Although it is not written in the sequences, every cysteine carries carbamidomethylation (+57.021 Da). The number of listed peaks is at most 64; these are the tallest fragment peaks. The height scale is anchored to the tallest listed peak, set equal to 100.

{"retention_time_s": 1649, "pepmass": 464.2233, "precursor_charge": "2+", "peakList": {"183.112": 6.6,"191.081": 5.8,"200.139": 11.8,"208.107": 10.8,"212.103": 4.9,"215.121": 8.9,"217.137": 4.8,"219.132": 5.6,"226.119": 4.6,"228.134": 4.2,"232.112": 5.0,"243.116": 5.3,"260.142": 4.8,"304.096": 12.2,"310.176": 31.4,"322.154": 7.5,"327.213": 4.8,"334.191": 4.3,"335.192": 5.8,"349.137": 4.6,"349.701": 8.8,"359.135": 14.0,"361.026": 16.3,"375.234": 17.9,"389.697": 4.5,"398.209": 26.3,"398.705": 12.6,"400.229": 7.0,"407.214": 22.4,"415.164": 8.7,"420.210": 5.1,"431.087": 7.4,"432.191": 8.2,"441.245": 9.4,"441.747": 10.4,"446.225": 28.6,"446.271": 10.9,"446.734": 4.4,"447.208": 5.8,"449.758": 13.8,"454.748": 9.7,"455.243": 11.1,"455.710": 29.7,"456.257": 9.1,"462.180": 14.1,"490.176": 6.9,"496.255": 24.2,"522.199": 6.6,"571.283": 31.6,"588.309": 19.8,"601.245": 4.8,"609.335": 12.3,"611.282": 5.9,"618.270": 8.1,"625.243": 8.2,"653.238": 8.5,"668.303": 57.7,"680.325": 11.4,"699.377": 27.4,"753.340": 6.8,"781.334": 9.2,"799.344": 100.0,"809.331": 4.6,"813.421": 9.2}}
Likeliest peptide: KMGDWYK [99%]
Modified residues: none | Molecular formula: C43H62N10O11S | Matched intensity: 41% | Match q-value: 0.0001 | Protein: NADH dehydrogenase [ubiquinone] flavoprotein 1, mitochondrial (CTHT_0040970, G0SA46) | Organism: Chaetomium thermophilum | Order taken from the database: none
Explained peaks: 799.344 -> y6, 668.303 -> y5, 310.176 -> y2, 455.710 -> p-NH3 2+, 496.255 -> y3, 359.135 -> internal-GDW, 304.096 -> internal-MGD, 781.334 -> b6, 415.164 -> b4-NH3, 432.191 -> b4, 618.270 -> b5, 490.176 -> internal-MGDW, 753.340 -> a6, 522.199 -> internal-GDWY, 611.282 -> y4, 243.116 -> b2-NH3, 260.142 -> b2, 601.245 -> b5-NH3

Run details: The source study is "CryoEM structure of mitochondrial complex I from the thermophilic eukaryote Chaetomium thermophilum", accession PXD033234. The biological source of the sample is Thermochaetoides thermophila. Experimental condition: material: purified mitochondrial complex I. Protease used: trypsin. Spectra from Orbitrap Fusion Lumos, fragmentation method HCD.